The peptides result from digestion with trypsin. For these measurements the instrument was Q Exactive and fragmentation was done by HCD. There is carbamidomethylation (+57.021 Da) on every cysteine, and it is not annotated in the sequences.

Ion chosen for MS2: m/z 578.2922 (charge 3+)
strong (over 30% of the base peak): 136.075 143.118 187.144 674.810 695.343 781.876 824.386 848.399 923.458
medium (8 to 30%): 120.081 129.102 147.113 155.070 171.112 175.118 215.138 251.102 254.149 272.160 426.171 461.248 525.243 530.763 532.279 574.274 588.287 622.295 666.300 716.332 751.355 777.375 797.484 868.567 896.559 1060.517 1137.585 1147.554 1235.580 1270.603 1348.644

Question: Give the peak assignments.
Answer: 136.075 = imm Y | 143.118 = a2 | 171.112 = b2 | 175.118 = y1 | 187.144 = int IT-28 | 215.138 = int IT | 254.149 = b3-18 | 272.160 = b3 | 426.171 = int NSSH | 461.248 = y4 | 530.763 = y9^2 | 532.279 = y5 | 574.274 = y10^2 | 666.300 = y12-17^2 | 674.810 = y12^2 | 695.343 = y6 | 781.876 = y14^2 | 824.386 = y7 | 923.458 = y8 | 1060.517 = y9 | 1147.554 = y10 | 1348.644 = y12

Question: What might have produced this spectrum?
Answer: GITINSSHVEYATANR [0.99]

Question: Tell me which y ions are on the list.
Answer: y1, y4, y5, y6, y7, y8, y9, y10, y12 and y14.